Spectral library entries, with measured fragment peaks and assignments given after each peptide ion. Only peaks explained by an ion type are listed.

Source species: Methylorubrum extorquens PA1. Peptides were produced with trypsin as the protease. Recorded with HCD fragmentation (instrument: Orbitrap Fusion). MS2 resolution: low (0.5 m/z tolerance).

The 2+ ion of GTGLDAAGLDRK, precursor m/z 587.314
129.15 = 34% [y1-H2O], 158.97 = 28% [b2], 198.14 = 68% [b3-H2O], 301.23 = 54% [a4], 303.15 = 50% [y2], 480.26 = 32% [y9²⁺], 508.33 = 67% [y10²⁺], 531.28 = 43% [y4],
578.55 = 64% [precursor-H2O²⁺], 659.40 = 100% [y6], 660.28 = 25% [y6 M+1], 730.52 = 99% [y7], 828.51 = 21% [y8-NH3], 845.61 = 56% [y8], 846.49 = 34% [y8 M+1], 1015.55 = 28% [y10]
Conf.: 0.99

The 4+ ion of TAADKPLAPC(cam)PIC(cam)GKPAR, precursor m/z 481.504
145.09 = 83% [a2], 157.14 = 13% [y1-H2O], 173.19 = 39% [b2], 175.11 = 14% [y1], 226.06 = 17% [b3-H2O], 343.12 = 29% [y3], 386.10 = 97% [y10³⁺], 449.89 = 98% [y8²⁺],
522.62 = 22% [y14³⁺], 528.40 = 29% [y5], 530.02 = 44% [y9²⁺], 578.50 = 100% [y10²⁺], 584.57 = 20% [b6 or y16³⁺], 613.89 = 29% [y11²⁺], 688.48 = 47% [y6], 689.42 = 25% [y6 M+1],
719.27 = 26% [y13²⁺], 898.51 = 55% [y8], 1155.57 = 14% [y10]
Conf.: 0.99

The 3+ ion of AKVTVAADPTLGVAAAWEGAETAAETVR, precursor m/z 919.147
159.19 = 26% [Imm-W], 175.06 = 34% [y1], 201.01 = 26% [b4²⁺], 375.28 = 28% [y3], 499.47 = 32% [b5], 504.24 = 37% [y4], 570.28 = 35% [b6], 575.37 = 53% [y5],
641.46 = 34% [b7], 646.33 = 28% [y6], 647.71 = 56% [b14²⁺], 683.65 = 25% [b15²⁺], 719.19 = 62% [b16²⁺], 747.41 = 88% [y7], 756.36 = 39% [b8], 876.49 = 46% [y8],
947.71 = 26% [y9], 1004.61 = 100% [y10], 1005.59 = 61% [y10 M+1], 1050.55 = 30% [b11-NH3], 1106.64 = 29% [b12-H2O], 1133.74 = 25% [y11]
Conf.: 0.99